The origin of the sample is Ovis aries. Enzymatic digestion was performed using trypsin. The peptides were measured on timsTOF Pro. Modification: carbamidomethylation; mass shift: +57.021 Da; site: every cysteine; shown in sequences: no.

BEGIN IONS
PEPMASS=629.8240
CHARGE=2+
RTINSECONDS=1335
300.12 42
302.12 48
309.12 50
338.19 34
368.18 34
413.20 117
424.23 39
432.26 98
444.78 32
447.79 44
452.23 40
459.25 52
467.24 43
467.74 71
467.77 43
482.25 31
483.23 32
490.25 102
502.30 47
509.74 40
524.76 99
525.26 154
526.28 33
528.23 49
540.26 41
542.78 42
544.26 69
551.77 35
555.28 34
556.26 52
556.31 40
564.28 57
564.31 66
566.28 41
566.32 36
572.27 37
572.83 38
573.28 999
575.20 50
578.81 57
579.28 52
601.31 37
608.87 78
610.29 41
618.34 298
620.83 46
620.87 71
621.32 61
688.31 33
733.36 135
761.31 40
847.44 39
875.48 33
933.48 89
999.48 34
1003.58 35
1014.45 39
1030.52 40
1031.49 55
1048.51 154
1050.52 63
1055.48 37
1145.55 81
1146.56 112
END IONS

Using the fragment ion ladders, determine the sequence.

Precursor record: m/z 629.8240 | charge 2+ | neutral mass 1257.633 Da.

Here is the y series, read from the C-terminus and starting from water plus a proton (19.018):
y ion 432.26: +413.24 = an unread stretch
y ion 618.34: +186.08 = W
y ion 733.36: +115.02 = D
y ion 933.48: +200.12 = a gap that could be L/I + S, or T + V
y ion 1048.51: +115.03 = D
y ion 1145.55: +97.04 = P
Gap between the last y ion and the whole peptide (MH+): 113.09 = L/I

b series | from N-terminus | start H+ (1.007):
b ion 413.20: +412.19 = an unread stretch
b ion 526.28: +113.08 = L/I

Across the two ladders, b 413.20 to the complement of y 933.48: 87.03 = S

Reading, N- to C-terminus: LPDSLDW<gap 413.24> (unresolved stretches are given as masses). L = Leu or Ile.

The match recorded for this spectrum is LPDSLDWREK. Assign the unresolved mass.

- REK: calculated 413.239, observed 413.24
Total: 1257.635 Da calculated, 1257.633 Da from the precursor.

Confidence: almost certain, 99%
Fragment assignments: 432.26 [y3], 618.34 [y4], 733.36 [y5], 933.48 [y7], 467.24 [y7(2+)], 1048.51 [y8], 524.76 [y8(2+)], 1145.55 [y9], 573.28 [y9(2+)], 413.20 [b4], 526.28 [b5], 601.31 [y4-NH3], 1031.49 [y8-NH3], 564.28 [y9-H2O(2+)], 620.83 [prec-H2O(2+)], 621.32 [prec-NH3(2+)], 300.12 [int(PDS)], 302.12 [int(DW)], 528.23 [int(PDSLD)]